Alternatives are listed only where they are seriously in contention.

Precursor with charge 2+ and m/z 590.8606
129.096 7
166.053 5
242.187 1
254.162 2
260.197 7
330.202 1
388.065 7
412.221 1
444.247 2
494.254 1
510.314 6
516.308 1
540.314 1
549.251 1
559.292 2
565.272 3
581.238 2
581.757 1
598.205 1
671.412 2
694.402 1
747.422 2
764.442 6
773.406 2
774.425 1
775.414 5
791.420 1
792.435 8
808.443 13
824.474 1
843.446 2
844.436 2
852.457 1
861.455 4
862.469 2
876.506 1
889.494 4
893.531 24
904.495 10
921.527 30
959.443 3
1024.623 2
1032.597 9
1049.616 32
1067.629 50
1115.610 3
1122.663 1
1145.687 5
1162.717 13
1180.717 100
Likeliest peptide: RPKQPSNLKL
P(correct): 99%
Other candidates: none in contention
Molecular formula: C52H93N17O14
Share of listed intensity explained: 62%
Cleavages seen: 7 of 9
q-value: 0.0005
Protein match: Zinc finger FYVE domain-containing protein 9 (ZFYVE9, O95405)
Neutral mass: 1179.707 Da
Order not fixed by the main ion series: K3-Q4, P5-S6
Ions assigned: 242.187 [y2-H2O]; 254.162 [b2]; 260.197 [y2]; 412.221 [internal PSNL]; 510.314 [b4]; 516.308 [b9-H2O^2]; 540.314 [internal PSNLK]; 671.412 [y6]; 694.402 [b6]; 791.420 [b7-NH3]; 808.443 [b7]; 893.531 [a8]; 904.495 [b8-NH3]; 921.527 [b8]; 1024.623 [y9]; 1032.597 [b9-NH3]; 1049.616 [b9]; 1180.717 [precursor]

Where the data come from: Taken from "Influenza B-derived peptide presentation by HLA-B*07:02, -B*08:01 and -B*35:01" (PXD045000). Sample organism: Homo sapiens. Conditions of this sample: strain: C1R.B*07:02; material: B-lymphoblastoid cells; genotype: transfected with HLA-B*07:02; treatment: uninfected; extract: HLA class I peptides immunopurified with W6/32 antibody; fraction: pool 2. No protease was added before measurement. Data acquired on Q Exactive.